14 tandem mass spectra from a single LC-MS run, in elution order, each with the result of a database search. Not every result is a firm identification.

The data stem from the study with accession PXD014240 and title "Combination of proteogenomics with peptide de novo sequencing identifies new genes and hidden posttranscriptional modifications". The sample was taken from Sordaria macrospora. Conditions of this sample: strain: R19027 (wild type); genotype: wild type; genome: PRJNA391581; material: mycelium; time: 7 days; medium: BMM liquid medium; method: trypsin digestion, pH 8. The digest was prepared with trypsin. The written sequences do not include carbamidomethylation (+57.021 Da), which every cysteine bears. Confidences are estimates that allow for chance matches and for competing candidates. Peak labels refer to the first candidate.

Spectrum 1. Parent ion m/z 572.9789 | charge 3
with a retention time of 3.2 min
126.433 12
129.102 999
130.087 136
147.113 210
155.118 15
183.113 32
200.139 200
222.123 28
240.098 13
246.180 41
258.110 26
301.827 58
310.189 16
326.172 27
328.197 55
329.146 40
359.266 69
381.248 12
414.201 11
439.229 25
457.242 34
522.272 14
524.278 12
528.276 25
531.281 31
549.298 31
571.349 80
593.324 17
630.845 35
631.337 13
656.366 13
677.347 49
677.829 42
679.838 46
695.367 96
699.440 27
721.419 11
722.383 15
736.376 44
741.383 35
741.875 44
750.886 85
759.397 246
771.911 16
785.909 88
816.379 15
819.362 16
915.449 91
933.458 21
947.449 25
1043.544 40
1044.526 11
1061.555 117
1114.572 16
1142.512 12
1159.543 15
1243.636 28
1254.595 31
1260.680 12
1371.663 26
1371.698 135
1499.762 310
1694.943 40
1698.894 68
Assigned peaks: y1-H2O at 129.102, y1 at 147.113, y1-NH3 at 130.087, y12^2 at 695.367, b9 at 915.449, b14^2 at 785.909, b3 at 328.197, b7 at 741.383, b3-H2O at 310.189
Top candidate: KQAGQEVSSWLKDLK 20% / KAQGQEVSSWLKDLK 5%

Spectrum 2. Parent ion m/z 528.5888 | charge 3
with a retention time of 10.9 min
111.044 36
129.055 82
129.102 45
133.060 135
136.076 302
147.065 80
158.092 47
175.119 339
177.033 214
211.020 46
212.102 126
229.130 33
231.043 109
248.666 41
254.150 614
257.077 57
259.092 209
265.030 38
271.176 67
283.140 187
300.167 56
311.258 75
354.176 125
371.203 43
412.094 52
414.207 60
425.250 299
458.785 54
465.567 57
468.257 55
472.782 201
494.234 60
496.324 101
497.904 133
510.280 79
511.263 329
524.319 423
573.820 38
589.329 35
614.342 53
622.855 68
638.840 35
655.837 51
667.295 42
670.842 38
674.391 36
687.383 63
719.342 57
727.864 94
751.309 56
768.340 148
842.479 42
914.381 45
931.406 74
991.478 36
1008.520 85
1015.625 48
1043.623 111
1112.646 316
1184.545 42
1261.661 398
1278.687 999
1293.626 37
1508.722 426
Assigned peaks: none made
Top candidate: no peptide assigned

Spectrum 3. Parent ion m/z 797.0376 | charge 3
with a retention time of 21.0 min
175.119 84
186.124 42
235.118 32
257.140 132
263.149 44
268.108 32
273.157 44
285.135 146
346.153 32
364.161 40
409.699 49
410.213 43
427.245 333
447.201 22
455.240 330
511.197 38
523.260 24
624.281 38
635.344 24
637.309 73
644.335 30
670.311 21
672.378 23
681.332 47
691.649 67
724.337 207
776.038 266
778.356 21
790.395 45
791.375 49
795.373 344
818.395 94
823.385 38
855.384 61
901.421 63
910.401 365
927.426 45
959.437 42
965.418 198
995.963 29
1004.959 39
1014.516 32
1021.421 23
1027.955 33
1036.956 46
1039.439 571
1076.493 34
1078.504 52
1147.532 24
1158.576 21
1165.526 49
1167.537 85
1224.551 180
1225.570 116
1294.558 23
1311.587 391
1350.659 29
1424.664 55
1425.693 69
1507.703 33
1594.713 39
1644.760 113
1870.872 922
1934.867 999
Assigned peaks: y12 at 1311.587, b10 at 965.418, y11 at 1224.551, y1 at 175.119, y13 at 1424.664, b11 at 1078.504, y7 at 791.375, b12 at 1165.526, y10-NH3 at 1076.493, b12-H2O at 1147.532, y12-NH3 at 1294.558
Top candidate: [-17.0265]-QSSAQPQTPGLSMTNSSHAHPSR 30%

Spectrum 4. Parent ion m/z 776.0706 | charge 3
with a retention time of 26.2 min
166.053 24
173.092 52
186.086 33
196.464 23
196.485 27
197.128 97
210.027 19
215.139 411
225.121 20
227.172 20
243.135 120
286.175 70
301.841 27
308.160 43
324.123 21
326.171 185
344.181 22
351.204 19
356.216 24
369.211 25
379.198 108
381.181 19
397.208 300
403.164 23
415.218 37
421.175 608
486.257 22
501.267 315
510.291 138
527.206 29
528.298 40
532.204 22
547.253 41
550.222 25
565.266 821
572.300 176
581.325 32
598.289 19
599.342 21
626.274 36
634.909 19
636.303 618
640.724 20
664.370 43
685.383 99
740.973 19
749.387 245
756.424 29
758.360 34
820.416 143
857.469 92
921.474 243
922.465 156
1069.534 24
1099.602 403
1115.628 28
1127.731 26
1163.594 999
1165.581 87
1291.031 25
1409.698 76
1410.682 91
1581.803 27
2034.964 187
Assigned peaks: none made
Top candidate: no confident match

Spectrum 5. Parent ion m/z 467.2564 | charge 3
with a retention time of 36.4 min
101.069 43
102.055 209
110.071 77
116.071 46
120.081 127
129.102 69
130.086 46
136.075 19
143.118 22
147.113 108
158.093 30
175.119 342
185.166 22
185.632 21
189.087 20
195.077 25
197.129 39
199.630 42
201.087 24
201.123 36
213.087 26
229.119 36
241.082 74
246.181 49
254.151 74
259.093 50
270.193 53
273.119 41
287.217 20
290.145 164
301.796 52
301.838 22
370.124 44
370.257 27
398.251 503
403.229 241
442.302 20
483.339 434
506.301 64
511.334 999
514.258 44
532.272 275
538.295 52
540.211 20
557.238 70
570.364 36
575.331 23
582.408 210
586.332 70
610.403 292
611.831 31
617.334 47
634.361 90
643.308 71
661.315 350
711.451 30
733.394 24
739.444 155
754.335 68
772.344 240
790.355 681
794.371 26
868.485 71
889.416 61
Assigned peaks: none made
Top candidate: unidentified

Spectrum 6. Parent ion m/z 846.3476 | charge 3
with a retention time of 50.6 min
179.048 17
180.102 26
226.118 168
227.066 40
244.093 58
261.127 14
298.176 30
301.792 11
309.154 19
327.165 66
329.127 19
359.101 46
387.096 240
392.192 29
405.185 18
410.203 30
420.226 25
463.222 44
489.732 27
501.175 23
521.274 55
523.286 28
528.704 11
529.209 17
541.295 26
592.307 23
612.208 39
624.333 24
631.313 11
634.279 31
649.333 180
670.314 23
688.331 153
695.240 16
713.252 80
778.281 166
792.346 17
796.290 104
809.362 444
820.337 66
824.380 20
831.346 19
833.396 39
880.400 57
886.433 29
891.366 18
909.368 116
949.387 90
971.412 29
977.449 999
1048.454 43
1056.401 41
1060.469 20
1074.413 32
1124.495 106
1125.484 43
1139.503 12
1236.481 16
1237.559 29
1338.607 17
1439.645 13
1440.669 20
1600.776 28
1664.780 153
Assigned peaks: none made
Top candidate: unassigned

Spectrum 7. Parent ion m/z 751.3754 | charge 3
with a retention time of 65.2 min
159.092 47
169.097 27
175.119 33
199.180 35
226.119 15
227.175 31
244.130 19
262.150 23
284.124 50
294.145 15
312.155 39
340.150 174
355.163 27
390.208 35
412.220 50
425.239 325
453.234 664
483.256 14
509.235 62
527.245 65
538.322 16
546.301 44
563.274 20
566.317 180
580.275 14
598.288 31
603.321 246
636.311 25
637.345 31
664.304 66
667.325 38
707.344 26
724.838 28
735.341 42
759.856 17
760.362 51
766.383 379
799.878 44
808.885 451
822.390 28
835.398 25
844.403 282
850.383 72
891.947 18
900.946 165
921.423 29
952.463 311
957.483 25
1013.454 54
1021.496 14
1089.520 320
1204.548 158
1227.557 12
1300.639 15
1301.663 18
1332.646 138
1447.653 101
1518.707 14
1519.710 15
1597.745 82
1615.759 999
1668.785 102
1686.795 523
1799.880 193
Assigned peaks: none made
Top candidate: none found

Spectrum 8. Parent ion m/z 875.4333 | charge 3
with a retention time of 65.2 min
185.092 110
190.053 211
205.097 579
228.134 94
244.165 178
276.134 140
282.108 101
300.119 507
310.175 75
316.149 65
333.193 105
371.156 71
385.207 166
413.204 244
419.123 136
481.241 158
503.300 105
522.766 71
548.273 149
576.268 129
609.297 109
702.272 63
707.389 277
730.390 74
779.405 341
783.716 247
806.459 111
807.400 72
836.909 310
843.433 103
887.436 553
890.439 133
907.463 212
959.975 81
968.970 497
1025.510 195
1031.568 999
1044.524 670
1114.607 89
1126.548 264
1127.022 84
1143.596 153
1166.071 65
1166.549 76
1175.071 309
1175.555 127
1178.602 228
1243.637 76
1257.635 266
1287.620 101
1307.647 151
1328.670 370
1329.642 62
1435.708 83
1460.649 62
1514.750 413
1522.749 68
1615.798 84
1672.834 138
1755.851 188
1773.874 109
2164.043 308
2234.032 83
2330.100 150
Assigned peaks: none made
Top candidate: unknown
Several fragments fit a peptide of similar m/z: LNSGAEM[+15.9949]PQVGFGLWK (2+, m/z 875.43): b2 at 228.134, y2 at 333.193, y4 at 503.300, y6 at 707.389, y7 at 806.459, y9 at 1031.568, y10 at 1178.602, y11 at 1307.647, y13 at 1435.708

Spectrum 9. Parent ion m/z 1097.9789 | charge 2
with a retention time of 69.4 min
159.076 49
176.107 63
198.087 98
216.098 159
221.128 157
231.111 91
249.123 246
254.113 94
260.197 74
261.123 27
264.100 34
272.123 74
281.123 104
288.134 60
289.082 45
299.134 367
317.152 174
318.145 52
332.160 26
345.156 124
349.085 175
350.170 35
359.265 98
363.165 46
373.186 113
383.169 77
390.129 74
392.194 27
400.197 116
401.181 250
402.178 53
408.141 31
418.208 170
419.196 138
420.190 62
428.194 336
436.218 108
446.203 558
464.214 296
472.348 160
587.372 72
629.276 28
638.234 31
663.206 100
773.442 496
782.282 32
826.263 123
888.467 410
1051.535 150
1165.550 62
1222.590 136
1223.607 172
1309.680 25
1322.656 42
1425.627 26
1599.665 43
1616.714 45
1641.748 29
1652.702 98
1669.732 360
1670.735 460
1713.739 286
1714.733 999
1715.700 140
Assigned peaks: none made
Top candidate: none found

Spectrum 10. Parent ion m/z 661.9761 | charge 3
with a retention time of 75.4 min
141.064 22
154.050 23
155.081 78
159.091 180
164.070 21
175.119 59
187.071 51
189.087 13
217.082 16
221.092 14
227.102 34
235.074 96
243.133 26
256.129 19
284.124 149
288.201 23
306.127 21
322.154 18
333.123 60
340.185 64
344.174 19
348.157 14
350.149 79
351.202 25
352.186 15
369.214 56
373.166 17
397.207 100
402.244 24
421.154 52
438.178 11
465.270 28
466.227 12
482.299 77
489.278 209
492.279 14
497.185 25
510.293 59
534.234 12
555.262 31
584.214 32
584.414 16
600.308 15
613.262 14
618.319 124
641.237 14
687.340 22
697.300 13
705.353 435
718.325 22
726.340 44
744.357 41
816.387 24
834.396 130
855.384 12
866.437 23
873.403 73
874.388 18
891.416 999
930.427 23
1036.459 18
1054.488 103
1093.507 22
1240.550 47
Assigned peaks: none made
Top candidate: no peptide assigned

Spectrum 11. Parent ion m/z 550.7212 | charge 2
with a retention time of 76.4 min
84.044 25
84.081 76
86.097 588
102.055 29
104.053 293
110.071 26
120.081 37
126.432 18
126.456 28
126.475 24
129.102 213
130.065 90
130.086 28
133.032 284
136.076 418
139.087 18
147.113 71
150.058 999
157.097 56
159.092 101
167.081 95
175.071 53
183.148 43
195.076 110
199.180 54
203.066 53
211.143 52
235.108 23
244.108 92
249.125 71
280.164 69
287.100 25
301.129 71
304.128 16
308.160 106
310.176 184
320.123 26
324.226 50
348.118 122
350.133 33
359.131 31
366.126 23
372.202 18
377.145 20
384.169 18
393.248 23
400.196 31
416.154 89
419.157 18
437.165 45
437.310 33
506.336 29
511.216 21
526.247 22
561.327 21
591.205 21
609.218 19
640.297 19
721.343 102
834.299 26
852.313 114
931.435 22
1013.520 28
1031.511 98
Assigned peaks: none made
Top candidate: no reliable match

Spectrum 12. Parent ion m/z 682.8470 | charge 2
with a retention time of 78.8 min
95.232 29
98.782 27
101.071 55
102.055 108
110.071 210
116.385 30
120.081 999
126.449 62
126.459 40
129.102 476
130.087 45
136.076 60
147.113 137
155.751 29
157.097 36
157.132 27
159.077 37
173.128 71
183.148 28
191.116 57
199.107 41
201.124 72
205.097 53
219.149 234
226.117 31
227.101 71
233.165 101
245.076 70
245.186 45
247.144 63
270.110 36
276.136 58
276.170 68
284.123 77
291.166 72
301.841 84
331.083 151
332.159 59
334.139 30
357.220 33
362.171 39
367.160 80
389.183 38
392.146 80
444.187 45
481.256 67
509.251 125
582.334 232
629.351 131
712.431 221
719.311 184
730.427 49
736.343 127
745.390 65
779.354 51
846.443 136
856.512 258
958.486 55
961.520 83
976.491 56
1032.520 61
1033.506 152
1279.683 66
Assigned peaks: none made
Top candidate: none found

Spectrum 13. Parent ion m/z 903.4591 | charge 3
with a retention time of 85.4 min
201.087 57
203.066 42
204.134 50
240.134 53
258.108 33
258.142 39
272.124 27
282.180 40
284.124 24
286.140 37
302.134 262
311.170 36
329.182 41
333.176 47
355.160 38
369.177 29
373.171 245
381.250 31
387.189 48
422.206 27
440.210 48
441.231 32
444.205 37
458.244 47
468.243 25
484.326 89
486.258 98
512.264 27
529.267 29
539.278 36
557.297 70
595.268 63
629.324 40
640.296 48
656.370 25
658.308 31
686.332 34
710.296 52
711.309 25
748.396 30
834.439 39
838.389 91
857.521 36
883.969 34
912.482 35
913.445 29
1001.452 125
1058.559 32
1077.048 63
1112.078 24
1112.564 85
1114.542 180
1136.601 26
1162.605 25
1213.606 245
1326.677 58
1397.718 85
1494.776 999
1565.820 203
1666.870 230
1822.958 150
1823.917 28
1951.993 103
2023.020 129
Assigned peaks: none made
Top candidate: no peptide assigned

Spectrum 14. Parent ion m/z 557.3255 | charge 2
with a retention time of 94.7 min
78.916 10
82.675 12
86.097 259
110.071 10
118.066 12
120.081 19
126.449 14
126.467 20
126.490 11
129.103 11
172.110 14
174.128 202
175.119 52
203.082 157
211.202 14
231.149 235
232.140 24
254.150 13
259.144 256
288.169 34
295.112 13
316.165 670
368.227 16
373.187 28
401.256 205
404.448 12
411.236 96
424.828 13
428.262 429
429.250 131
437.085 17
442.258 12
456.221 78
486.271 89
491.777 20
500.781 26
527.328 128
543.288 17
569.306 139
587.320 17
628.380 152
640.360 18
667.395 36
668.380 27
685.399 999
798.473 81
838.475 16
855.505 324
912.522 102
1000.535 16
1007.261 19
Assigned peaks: none made
Top candidate: no reliable match